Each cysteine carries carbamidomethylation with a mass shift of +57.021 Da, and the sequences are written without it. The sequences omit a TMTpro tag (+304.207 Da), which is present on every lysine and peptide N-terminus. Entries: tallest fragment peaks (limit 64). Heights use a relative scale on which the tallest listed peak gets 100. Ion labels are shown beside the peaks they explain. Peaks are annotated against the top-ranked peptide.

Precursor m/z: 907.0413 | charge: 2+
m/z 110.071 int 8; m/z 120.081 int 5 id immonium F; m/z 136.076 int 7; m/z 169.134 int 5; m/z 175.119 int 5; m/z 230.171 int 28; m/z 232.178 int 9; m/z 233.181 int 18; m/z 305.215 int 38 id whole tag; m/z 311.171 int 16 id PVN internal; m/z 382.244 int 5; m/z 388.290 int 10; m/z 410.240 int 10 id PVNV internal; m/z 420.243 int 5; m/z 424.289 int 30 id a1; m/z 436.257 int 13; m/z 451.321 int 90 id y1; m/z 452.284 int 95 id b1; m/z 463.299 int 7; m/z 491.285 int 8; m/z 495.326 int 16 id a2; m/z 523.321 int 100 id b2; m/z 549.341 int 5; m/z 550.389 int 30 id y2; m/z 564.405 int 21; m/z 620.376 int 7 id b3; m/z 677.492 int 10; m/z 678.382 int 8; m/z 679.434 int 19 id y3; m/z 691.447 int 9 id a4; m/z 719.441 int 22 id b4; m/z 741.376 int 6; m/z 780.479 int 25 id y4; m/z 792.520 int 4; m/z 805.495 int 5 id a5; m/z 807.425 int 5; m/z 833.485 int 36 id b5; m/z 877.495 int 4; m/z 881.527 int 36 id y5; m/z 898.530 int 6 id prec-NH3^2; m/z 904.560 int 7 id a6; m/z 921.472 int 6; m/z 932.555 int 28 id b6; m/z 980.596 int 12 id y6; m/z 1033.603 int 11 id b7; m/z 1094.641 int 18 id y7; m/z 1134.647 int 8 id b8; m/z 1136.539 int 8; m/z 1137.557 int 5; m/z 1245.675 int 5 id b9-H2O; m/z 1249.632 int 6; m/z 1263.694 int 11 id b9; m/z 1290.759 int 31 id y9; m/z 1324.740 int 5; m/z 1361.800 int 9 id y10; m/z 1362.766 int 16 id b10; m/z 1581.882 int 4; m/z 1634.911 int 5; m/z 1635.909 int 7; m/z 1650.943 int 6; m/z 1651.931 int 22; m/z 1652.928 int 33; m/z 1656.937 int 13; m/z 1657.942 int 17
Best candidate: FAPVNVTTEVK (very high, 99%)
Mass error: +2.1 ppm
Share of listed intensity explained: 70%
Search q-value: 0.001
Neutral mass: 1812.068 Da
Termini: one end was not made by the enzyme

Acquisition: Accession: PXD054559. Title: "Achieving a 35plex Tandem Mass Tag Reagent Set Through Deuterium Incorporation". Origin (species): Homo sapiens. Recorded for this sample: material: cells. The peptides come from proteins digested with trypsin. Note that fragmentation was by HCD.